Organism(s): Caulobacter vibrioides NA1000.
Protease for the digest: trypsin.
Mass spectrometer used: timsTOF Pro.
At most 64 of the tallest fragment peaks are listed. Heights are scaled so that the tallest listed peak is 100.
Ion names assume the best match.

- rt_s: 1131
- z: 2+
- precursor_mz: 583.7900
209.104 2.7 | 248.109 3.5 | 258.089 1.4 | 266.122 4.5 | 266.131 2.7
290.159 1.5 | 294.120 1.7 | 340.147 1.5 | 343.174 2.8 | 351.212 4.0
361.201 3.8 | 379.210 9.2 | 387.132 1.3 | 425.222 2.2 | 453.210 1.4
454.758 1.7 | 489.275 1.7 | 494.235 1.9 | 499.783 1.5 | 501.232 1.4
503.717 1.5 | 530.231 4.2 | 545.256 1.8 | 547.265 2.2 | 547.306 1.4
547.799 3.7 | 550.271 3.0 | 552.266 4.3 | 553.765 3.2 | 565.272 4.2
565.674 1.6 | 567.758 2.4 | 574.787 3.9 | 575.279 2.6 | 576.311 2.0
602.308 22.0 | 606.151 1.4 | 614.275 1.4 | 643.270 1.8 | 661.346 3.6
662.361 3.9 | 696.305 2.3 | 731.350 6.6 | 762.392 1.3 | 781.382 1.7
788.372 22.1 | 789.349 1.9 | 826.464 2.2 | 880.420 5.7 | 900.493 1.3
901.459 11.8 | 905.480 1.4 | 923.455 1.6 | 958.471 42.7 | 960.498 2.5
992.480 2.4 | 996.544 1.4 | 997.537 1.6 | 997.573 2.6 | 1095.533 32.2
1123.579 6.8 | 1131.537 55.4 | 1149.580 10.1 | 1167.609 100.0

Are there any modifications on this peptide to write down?
Yes. To report: carbamidomethylation on C8.

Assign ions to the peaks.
{"y5+": 602.308, "y6+ +E": 731.350, "y7+ +G": 788.372, "y8+ +L": 901.459, "y9+ +G": 958.471, "y10+ +H": 1095.533, "b2+ +AH": 209.104, "b3+ +G": 266.122, "b4+ +L": 379.210, "b6+ +GE": 565.272, "b4-H2O+": 361.201, "b6-H2O+": 547.265, "a4+": 351.212, "precursor-H2O++": 574.787, "precursor-NH3++": 575.279, "int EPC(+57.02)": 387.132}

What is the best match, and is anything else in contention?
AHGLGEPC(+57.02)VAR - 0.99

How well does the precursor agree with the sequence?
Compared with the calculated m/z (583.7904), the error amounts to -0.7 ppm.

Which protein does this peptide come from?
biotin--[biotin carboxyl-carrier protein] ligase (CCNA_02014, A0A0H3C9M0), residues 199 to 209.

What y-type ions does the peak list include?
y5, y6, y7, y8, y9 and y10.